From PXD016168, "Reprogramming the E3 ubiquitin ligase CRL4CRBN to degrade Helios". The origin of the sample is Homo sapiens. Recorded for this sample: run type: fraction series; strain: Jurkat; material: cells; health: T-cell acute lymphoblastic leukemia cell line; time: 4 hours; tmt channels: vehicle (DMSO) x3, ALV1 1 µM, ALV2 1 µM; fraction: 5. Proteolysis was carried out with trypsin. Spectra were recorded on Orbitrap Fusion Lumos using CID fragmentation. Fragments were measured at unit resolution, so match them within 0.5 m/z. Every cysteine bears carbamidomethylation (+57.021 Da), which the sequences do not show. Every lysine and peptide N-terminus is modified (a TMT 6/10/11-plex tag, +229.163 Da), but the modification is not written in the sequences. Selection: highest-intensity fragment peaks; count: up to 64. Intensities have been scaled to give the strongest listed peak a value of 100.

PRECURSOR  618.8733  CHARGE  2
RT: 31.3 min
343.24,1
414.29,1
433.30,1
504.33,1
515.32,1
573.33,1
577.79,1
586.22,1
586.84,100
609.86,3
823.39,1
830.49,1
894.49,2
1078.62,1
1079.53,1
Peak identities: 433.30 (y2 +GK) | 504.33 (y3 +A) | 343.24 (b1 +L) | 414.29 (b2 +A) | 515.32 (b3 +T) | 609.86 (p-H2O 2+)
Candidate sequences:
1. LATAM(+15.99)AGK, probability 90%
Chemical formula: C48[13C]8H99N11[15N]2O15S; Monoisotopic mass: 1235.7313 Da; Mass error: +0.6 ppm; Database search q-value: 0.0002; Protein: Protein SDA1 homolog (SDAD1, Q9NVU7); Protein positions: 614-621; Stretches of unproven order: A4-M5, G7-K8